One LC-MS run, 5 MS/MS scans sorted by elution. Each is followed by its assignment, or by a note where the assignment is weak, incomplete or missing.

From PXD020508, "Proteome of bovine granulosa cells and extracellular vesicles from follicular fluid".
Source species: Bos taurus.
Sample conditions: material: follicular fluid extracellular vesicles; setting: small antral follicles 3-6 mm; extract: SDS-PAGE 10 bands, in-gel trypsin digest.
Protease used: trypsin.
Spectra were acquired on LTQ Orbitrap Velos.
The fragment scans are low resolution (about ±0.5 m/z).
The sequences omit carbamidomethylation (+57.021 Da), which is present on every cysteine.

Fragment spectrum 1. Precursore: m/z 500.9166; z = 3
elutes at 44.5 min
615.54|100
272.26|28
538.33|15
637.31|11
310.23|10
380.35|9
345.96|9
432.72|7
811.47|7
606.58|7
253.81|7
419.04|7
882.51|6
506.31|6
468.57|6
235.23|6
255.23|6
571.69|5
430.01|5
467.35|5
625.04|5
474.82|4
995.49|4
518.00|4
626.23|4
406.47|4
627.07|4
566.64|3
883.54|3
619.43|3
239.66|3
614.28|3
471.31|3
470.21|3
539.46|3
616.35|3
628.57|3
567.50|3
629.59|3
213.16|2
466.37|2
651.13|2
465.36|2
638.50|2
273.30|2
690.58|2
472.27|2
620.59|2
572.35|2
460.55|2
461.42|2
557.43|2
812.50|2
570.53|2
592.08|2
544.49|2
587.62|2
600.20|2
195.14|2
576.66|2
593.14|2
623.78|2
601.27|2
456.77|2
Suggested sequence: unassigned

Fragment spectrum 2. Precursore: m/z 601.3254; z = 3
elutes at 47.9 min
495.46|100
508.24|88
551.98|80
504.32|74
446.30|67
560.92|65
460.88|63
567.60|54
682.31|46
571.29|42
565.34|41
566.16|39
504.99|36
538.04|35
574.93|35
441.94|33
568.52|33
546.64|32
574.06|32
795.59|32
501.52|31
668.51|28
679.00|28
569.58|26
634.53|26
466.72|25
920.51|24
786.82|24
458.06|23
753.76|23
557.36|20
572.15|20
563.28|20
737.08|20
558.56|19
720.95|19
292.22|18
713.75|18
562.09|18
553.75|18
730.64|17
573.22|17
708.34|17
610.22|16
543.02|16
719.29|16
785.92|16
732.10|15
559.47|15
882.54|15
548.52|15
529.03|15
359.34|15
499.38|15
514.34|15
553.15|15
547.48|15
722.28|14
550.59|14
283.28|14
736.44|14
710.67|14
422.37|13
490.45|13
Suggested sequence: VLARLDHDSLVHSSPR, probability 99%
Matched intensity: 28%
Peak identities: 359.34 [y3] | 422.37 [b4-H2O] | 441.94 [y8^2+] | 446.30 [y4] | 460.88 [b8^2+] | 499.38 [y9^2+] | 504.32 [b9^2+] | 560.92 [b10^2+] | 668.51 [b6] | 679.00 [b12^2+] | 682.31 [y6 or y12^2+] | 795.59 [y7 or y14^2+] | 882.54 [y8] | 920.51 [b8]

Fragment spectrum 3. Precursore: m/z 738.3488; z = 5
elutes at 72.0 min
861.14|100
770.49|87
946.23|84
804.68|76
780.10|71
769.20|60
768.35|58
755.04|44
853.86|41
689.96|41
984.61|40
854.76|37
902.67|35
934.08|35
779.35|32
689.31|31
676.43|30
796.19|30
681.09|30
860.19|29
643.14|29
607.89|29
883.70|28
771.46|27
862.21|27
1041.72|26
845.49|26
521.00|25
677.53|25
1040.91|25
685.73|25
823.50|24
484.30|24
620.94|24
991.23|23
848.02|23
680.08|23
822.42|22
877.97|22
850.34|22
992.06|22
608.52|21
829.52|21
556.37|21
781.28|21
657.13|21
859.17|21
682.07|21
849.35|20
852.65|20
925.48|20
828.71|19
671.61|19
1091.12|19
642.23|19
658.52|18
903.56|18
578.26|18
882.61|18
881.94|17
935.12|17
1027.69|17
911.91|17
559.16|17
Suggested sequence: LRVDRNSWQEGDTYTCVVMHEALHNHYTQK, probability 99%
Matched intensity: 21%
Peak identities: 484.30 [b4] | 578.26 [b9^2+] | 671.61 [b11^2+] | 676.43 [y5] | 755.04 [y12^2+] | 779.35 [b13^2+] | 823.50 [b7-H2O] | 861.14 [b14^2+] | 934.08 [y15^2+] | 984.61 [y16^2+] | 1027.69 [b8] | 1040.91 [b17^2+]

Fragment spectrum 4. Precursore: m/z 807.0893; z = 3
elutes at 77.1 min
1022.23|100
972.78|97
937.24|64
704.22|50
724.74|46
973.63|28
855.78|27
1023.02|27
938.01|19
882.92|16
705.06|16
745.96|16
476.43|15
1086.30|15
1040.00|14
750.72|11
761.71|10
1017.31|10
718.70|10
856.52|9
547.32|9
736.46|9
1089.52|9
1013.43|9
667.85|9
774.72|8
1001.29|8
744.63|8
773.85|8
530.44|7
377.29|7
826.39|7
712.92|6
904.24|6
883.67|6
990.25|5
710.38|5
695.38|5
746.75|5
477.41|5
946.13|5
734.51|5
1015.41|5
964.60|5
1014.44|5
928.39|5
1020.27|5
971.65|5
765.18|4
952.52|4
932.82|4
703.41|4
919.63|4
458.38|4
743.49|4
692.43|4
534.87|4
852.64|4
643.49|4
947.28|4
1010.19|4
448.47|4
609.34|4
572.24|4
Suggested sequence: TFKVAYSTDGRQFQFIQVAGR, probability 90%
Matched intensity: 56%
Peak identities: 377.29 [b3] | 476.43 [b4] | 477.41 [b4 isotope] | 547.32 [b5] | 643.49 [y6] | 692.43 [b6-H2O] | 704.22 [y12^2+] | 710.38 [b6] | 724.74 [y19^3+] | 761.71 [y13^2+] | 855.78 [y15^2+] | 937.24 [y16^2+] | 972.78 [y17^2+] | 1013.43 [b9] | 1014.44 [b9 isotope] | 1022.23 [y18^2+] | 1086.30 [y19^2+]

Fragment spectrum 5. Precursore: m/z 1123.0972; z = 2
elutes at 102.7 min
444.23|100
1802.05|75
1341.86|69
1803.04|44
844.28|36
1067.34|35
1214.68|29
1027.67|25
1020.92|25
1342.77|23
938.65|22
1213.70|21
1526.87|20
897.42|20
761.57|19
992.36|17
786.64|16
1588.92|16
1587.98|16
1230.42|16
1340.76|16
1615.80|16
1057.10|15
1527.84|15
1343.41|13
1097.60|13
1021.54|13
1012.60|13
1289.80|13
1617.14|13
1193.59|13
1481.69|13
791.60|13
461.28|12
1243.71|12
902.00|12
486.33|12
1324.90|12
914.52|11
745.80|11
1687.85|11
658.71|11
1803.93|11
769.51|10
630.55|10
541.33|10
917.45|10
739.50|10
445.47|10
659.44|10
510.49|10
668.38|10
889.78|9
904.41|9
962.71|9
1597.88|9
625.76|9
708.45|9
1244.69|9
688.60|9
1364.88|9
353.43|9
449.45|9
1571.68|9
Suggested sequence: GFAPADVFVQWLQRGEPVTK, probability 90%
Matched intensity: 46%
Peak identities: 444.23 [b5 or y4] | 541.33 [b6-H2O] | 630.55 [y6] | 769.51 [y7-NH3] | 786.64 [y7] | 844.28 [y14^2+] | 904.41 [b9] | 914.52 [y8] | 1027.67 [y9] | 1213.70 [y10] | 1341.86 [y11] | 1342.77 [y11 isotope] | 1587.98 [y13] | 1588.92 [y13 isotope] | 1597.88 [b14-H2O] | 1615.80 [b14] | 1802.05 [y15] | 1803.04 [y15 isotope]